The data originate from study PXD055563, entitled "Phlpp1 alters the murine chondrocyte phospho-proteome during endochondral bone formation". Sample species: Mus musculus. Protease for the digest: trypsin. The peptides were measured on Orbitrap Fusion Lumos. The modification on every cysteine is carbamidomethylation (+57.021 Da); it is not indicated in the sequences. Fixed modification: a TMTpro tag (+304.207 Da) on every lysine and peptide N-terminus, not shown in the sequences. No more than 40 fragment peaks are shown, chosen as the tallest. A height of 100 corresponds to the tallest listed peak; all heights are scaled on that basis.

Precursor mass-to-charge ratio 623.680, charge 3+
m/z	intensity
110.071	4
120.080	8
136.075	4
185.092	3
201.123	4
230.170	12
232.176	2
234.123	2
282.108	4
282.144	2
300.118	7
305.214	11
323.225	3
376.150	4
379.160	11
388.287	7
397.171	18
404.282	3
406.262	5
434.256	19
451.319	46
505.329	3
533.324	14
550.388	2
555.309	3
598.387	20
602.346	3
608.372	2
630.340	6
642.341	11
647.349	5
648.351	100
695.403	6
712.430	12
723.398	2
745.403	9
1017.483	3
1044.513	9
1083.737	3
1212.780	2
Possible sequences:
1) EVDPPSDLNFK (prob. 99%)
Modifications: only the fixed ones
Elemental formula: C72[13C]14H135N15[15N]4O26
Matched intensity: 77%
Bond coverage: 8 of 10
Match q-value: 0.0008
From protein: Collagen alpha-1(XII) chain (Col12a1, Q60847)
Cleavage: one end was not made by the enzyme
Fragment matches: 451.319 [y1]; 598.387 [y2]; 712.430 [y3]; 434.256 [b1]; 533.324 [b2]; 648.351 [b3]; 745.403 [b4]; 1044.513 [b7]; 695.403 [y3-NH3]; 630.340 [b3-H2O]; 406.262 [a1]; 505.329 [a2]; 185.092 [PS internal]; 282.108 [PSD-H2O internal]; 282.144 [PPS internal]; 300.118 [PSD internal]; 397.171 [DPPS internal]; 120.080 [immonium F]; 305.214 [tag ion]